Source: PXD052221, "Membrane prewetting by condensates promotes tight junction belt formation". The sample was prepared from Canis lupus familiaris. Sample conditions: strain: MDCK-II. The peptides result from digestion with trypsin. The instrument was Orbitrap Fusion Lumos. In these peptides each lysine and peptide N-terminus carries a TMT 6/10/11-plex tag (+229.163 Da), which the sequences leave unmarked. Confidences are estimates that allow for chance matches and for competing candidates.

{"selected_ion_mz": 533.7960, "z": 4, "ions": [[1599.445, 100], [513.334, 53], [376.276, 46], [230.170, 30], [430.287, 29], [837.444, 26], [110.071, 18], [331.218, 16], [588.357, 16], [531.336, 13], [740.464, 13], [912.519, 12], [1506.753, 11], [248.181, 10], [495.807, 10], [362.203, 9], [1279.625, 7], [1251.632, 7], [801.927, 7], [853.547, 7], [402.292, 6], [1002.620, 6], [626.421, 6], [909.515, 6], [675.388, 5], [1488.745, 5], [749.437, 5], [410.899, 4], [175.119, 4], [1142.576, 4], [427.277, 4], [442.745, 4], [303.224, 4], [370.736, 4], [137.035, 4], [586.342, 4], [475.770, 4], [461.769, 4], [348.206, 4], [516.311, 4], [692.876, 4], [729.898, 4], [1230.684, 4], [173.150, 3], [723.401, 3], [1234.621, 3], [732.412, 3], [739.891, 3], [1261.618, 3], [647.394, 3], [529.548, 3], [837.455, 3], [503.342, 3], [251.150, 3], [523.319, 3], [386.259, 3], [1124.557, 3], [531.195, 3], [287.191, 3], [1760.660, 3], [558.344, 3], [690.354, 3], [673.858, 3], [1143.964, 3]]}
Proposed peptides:
  TVTGSGH(+15.99)QEHINIHK [75%]
  other [25%]
Neutral mass: 2131.155 Da
Peak identities:
m/z 513.33: y2
m/z 376.28: y1
m/z 230.17: cleaved tag
m/z 430.29: b2
m/z 110.07: Imm-H
m/z 331.22: b1
m/z 588.36: b4
m/z 531.34: b3
m/z 740.46: y4
m/z 1506.75: b12
m/z 495.81: y6++
m/z 1279.63: b10
m/z 1251.63: a10
m/z 853.55: y5
m/z 402.29: a2
m/z 626.42: y3
m/z 675.39: b5
m/z 1488.75: b12-H2O
m/z 1142.58: b9
m/z 427.28: y5++
m/z 303.22: a1
m/z 370.74: y4++
m/z 1230.68: y8-NH3
m/z 732.41: b6
m/z 1261.62: b10-H2O
m/z 647.39: a5
m/z 503.34: a3
m/z 251.15: internal HI
m/z 1124.56: b9-H2O